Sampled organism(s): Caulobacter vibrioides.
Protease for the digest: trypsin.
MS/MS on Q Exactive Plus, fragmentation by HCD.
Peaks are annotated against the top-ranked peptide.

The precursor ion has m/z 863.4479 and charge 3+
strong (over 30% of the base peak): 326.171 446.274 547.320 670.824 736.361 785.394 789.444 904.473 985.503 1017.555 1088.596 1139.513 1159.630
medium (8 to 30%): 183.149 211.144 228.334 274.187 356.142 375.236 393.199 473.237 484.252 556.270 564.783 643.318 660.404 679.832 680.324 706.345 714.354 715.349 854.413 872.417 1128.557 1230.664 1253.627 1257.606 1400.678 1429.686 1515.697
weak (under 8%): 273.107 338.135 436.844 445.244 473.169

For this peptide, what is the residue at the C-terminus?
It is arginine (R).

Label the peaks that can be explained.
int. E(+14.02)E (273.107); y2 (274.187); y3 (375.236); b7++ (393.199); y4 (446.274); b9-H2O++ (484.252); y5 (547.320); b10-NH3++ (556.270); b10++ (564.783); b5 (643.318); y6 (660.404); b12-H2O++ (670.824); b12++ (679.832); b13-H2O++ (706.345); b6 (714.354); b13++ (715.349); b7 (785.394); y7 (789.444); b8-H2O (854.413); b8 (872.417); y8 (904.473); b9 (985.503); y9 (1017.555); y10 (1088.596); b10 (1128.557); y11 (1159.630); y12 (1230.664); b11 (1257.606); b13 (1429.686)

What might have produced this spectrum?
RTEQQAASLE(+14.02)ETAAALDELTATVR (90%)

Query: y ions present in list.
y2, y3, y4, y5, y6, y7, y8, y9, y10, y11 and y12.

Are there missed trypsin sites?
Missed cleavage count: 1; located after R1.

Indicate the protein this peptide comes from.
Chemoreceptor McpA (mcpA, Q00986), residues 375 to 398.